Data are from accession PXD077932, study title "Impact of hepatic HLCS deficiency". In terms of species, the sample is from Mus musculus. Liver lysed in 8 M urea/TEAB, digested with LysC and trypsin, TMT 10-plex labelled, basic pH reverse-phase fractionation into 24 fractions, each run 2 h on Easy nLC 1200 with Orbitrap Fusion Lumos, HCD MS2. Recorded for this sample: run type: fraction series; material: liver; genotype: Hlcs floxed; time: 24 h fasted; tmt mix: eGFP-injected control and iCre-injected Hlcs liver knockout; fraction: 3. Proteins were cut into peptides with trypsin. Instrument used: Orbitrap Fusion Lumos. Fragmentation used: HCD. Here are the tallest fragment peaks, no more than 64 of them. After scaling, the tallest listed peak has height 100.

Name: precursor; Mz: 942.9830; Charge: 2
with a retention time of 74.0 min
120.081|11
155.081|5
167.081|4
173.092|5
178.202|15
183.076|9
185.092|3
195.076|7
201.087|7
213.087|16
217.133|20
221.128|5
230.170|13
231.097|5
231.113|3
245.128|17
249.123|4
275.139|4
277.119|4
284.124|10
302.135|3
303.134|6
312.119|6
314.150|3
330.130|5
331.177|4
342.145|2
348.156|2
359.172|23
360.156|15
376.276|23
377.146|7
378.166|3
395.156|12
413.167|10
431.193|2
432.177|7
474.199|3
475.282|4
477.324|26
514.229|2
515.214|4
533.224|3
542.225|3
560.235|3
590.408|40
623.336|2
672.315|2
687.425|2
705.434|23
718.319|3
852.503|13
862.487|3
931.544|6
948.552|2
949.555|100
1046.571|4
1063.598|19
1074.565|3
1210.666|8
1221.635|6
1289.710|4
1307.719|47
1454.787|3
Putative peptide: EAETFPFNPFDLTK(+229.16)
ID confidence: near certain, 99%
Alternatives: n/a
Molecular formula: C86[13C]4H130N17[15N]O26
Error: +0.3 ppm
Intensity explained: 79%
Bonds covered: 12 of 13
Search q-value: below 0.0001
Source protein: Catalase (Cat, P24270)
Position in protein: 288-301
Order not shown by the fragments: E1-A2
Peak assignments: 949.555 = y(6), 1307.719 = y(9), 590.408 = y(3), 477.324 = y(2), 376.276 = y(1), 705.434 = y(4), 359.172 = internal PFN, 217.133 = internal FP-28, 1063.598 = y(7), 245.128 = internal FP, 213.087 = internal ET-18, 360.156 = internal PFD, 230.170 = intact tag, 852.503 = y(5), 120.081 = immonium F, 413.167 = b(4)-18, 183.076 = b(2)-18, 1210.666 = y(8), 201.087 = b(2), 931.544 = y(6)-18, 312.119 = b(3)-18, 173.092 = a(2), 221.128 = internal TF-28, 231.097 = internal ET, 330.130 = b(3), 249.123 = internal TF, 1046.571 = y(7)-17, 1289.710 = y(9)-18, 474.199 = internal NPFD, 302.135 = a(3), 718.319 = internal PFNPFD, 1454.787 = y(10), 560.235 = b(5)-18, 231.113 = internal TF-18, 378.166 = internal ETF, 687.425 = y(4)-18